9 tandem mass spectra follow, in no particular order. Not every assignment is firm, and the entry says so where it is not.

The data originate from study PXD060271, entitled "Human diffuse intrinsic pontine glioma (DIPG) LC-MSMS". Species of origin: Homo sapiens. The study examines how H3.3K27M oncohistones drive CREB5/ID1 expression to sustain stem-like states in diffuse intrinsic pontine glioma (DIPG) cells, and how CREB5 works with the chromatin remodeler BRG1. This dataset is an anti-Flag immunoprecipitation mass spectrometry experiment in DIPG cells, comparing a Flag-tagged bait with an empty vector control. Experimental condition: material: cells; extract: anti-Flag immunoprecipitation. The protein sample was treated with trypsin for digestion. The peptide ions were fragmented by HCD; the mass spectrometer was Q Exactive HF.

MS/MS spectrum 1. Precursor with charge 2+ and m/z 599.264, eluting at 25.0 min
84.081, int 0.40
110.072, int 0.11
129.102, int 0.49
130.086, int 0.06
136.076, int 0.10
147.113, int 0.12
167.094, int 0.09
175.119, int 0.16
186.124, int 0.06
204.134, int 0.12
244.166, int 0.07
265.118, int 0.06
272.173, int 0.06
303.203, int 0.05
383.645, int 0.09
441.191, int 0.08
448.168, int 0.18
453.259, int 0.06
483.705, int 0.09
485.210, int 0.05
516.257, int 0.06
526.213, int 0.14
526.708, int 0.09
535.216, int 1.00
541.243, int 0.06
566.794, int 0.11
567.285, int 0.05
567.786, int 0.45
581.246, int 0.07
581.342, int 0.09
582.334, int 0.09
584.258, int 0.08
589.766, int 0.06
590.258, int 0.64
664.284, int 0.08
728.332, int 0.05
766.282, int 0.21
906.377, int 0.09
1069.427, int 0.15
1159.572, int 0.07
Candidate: SKYHPDEVGK, carrying a calcium ion in place of two protons (+37.947 Da) at an undetermined site
How sure: tentative
Other candidates: KSYHPDEVGK, carrying a calcium ion in place of two protons (+37.947 Da) at an undetermined site, doubtful
Two adjacent residues could be the other way round.
Ion assignments, assuming the first: [(147.11, "y1"), (204.13, "y2"), (303.20, "y3"), (516.26, "b4"), (766.28, "b6"), (383.65, "b6^2"), (448.17, "b7^2"), (526.21, "b9^2"), (129.10, "y1-H2O"), (130.09, "y1-NH3"), (186.12, "y2-H2O"), (590.26, "parent-H2O^2"), (84.08, "imm(K-NH3)"), (110.07, "imm(H)"), (136.08, "imm(Y)")]

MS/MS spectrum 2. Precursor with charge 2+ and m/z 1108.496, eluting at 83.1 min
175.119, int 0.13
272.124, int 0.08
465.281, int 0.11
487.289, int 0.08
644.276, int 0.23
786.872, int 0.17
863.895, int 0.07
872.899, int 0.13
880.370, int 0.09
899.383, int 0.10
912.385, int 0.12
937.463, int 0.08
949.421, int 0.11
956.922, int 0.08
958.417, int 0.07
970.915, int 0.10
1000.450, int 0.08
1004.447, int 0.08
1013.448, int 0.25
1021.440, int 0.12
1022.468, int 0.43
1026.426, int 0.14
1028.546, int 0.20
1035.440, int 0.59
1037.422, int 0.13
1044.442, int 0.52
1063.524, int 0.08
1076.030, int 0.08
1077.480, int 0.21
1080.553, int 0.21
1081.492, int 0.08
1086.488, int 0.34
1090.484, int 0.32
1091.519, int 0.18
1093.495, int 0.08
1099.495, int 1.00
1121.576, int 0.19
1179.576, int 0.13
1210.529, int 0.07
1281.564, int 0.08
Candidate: no reliable match

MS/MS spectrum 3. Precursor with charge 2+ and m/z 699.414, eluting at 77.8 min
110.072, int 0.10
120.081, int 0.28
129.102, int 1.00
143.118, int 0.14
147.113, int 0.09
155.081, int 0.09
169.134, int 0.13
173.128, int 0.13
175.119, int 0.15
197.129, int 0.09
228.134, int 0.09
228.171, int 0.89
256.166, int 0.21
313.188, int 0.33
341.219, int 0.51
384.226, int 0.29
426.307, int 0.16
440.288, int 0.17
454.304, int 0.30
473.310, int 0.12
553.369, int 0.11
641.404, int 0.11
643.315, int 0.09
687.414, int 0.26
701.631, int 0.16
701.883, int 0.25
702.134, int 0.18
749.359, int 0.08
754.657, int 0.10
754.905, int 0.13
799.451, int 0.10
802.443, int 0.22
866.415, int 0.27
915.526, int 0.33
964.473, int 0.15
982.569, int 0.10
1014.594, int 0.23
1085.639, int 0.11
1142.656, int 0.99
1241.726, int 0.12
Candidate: [+57.0215]-VVGAVIDQGLITR
How sure: leaning
Other candidates: none
Ion assignments: [(175.12, "y1"), (687.41, "y6"), (802.44, "y7"), (915.53, "y8"), (1014.59, "y9"), (1085.64, "y10"), (1142.66, "y11"), (1241.73, "y12"), (256.17, "b2"), (313.19, "b3"), (384.23, "b4"), (129.10, "a1"), (228.17, "a2"), (228.13, "int VGA"), (341.22, "int GAVI")]

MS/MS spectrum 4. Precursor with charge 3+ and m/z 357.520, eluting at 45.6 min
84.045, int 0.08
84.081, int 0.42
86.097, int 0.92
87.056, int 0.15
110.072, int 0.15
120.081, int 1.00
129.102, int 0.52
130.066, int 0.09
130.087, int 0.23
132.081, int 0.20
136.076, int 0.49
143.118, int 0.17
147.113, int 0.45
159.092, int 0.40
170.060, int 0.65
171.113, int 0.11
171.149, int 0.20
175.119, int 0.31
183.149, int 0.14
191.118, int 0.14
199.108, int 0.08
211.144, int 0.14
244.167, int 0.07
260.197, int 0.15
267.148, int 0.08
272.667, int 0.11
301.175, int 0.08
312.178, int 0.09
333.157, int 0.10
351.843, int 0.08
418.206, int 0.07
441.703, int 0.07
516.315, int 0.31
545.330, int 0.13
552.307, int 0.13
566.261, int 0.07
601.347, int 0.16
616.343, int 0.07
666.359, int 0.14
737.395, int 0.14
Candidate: WFANNYKK
How sure: fairly confident
Other candidates: none
Theoretical neutral mass: 1069.5345 Da
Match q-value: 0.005
Order not fixed by the main ion series: W1-F2, N5-K7
Ion assignments: [(147.11, "y1"), (552.31, "y4"), (666.36, "y5"), (737.40, "y6"), (129.10, "y1-H2O"), (130.09, "y1-NH3"), (351.84, "parent-NH3^3"), (333.16, "int FAN"), (84.08, "imm(K-NH3)"), (87.06, "imm(N)"), (120.08, "imm(F)"), (136.08, "imm(Y)"), (159.09, "imm(W)")]

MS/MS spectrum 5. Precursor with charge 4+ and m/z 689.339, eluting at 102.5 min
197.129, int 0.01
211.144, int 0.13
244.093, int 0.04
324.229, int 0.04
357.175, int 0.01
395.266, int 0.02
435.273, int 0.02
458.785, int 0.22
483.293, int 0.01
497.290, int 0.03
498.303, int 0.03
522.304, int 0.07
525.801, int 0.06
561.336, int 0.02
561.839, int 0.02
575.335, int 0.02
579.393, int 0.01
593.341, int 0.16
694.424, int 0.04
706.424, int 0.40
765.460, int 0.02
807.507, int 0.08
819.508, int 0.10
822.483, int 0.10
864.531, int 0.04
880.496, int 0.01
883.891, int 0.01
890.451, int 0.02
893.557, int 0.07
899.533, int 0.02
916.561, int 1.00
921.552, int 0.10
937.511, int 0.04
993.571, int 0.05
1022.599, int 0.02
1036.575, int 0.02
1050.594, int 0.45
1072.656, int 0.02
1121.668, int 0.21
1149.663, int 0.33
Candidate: unknown

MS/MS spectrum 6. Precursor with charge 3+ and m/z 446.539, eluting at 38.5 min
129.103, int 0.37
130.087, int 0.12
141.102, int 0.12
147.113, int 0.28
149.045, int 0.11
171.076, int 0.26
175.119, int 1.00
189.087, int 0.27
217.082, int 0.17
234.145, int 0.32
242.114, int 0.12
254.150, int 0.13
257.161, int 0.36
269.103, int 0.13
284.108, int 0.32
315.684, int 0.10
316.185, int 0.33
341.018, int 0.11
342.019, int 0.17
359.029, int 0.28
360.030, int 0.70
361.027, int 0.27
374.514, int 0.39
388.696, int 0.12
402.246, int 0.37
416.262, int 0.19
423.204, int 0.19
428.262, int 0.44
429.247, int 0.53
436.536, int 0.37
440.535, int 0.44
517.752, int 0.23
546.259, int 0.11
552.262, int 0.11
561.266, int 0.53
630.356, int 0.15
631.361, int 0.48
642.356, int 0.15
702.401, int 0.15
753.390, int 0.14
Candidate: SESPKEPEQLR and a calcium ion in place of two protons (+37.947 Da), position not fixed by the fragments
How sure: fairly confident
Other candidates: none
Ion assignments: [(175.12, "y1"), (416.26, "y3"), (642.36, "y5"), (517.75, "y8^2"), (561.27, "y9^2"), (374.51, "y9^3"), (217.08, "b2"), (552.26, "y9-H2O^2"), (189.09, "a2"), (440.54, "parent-H2O^3")]

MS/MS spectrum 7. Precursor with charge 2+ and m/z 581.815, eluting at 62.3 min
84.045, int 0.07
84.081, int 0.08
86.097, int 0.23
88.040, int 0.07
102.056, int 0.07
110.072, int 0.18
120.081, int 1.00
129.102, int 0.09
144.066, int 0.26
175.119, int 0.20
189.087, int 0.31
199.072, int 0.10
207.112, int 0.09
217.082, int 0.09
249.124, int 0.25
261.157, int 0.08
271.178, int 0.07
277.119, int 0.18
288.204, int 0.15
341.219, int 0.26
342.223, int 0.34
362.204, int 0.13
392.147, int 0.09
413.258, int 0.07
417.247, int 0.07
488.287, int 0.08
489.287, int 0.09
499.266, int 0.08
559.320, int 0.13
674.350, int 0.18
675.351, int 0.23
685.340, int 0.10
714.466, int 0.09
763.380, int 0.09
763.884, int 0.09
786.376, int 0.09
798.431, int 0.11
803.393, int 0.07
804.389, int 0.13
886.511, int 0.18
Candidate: QHVLWHTGGK
How sure: leaning
Other candidates: none
Ion assignments: [(261.16, "y3"), (362.20, "y4"), (499.27, "y5"), (685.34, "y6"), (798.43, "y7"), (129.10, "y1-H2O"), (84.05, "imm(Q-NH3)"), (84.08, "imm(K-NH3)"), (86.10, "imm(L/I)"), (110.07, "imm(H)")]

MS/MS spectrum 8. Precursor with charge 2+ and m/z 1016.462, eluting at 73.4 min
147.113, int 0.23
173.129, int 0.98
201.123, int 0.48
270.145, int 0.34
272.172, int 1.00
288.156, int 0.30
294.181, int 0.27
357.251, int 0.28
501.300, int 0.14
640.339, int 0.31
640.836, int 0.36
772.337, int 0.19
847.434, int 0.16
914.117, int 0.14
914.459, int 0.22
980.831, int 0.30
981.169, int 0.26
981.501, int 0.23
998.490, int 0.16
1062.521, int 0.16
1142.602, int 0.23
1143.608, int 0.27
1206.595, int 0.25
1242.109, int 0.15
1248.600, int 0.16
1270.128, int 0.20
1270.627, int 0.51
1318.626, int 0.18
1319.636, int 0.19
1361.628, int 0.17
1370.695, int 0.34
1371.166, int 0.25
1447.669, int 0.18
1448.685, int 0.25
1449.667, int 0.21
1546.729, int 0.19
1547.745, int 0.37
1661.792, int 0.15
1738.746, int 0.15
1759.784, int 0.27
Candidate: unassigned

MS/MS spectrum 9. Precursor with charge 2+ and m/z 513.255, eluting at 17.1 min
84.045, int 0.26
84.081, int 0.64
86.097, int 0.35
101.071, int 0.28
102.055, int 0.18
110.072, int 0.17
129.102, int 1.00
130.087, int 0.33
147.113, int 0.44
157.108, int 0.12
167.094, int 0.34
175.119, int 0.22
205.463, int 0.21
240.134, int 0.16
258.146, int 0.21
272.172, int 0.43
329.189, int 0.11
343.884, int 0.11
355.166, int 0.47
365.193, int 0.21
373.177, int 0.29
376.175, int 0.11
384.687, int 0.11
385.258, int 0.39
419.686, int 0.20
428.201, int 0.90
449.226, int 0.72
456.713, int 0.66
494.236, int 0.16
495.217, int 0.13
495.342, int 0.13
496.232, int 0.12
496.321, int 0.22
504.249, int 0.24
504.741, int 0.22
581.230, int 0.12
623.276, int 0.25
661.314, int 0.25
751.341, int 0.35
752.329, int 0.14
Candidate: LGH[+57.0215]EEQQK
How sure: leaning
Other candidates: none
Ion assignments: [(147.11, "y1"), (661.31, "y5"), (428.20, "y6^2"), (456.71, "y7^2"), (365.19, "b3"), (494.24, "b4"), (623.28, "b5"), (751.34, "b6"), (376.18, "b6^2"), (129.10, "y1-H2O"), (130.09, "y1-NH3"), (258.15, "y2-NH3"), (419.69, "y6-NH3^2"), (504.25, "parent-H2O^2"), (504.74, "parent-NH3^2"), (581.23, "int H[+57.0215]EEQ"), (84.05, "imm(E-H2O)"), (84.08, "imm(K-NH3)"), (86.10, "imm(L/I)"), (101.07, "imm(Q)"), (102.06, "imm(E)"), (110.07, "imm(H)")]